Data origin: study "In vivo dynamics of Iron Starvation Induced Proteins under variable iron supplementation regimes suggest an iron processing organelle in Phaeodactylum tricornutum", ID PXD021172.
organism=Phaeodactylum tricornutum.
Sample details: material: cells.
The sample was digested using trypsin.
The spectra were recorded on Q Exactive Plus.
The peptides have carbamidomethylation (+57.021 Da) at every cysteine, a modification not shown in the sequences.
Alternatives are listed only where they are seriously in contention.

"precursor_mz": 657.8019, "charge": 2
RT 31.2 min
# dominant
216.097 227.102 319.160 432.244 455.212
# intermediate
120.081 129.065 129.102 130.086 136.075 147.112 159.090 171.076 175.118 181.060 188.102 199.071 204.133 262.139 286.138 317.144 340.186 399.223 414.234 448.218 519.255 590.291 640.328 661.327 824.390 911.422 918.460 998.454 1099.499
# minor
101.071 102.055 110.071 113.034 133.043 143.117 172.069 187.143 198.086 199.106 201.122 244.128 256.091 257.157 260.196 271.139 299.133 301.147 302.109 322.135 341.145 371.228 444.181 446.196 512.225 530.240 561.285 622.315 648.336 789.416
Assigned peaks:
129.102,y1-H2O
130.086,y1-NH3
136.075,imm(Y)
147.112,y1
159.090,imm(W)
188.102,a2
198.086,b2-H2O
199.071,b2-NH3
216.097,b2
244.128,y2-H2O
262.139,y2
299.133,b3-H2O
317.144,b3
448.218,y3
519.255,y4
590.291,y5
661.327,y6
824.390,y7
911.422,y8
998.454,y9
1099.499,y10
Suggested sequence: TNTSSYAAAWDK (prob. 99%)
Modifications: none | Molecular formula: C57H83N15O21 | Precursor error: +0.3 ppm | Share of listed intensity explained: 42% | Bond coverage: 10 of 11 | Species: Phaeodactylum tricornutum | Precursor neutral mass: 1313.589 Da | Stretches of unproven order: T1-N2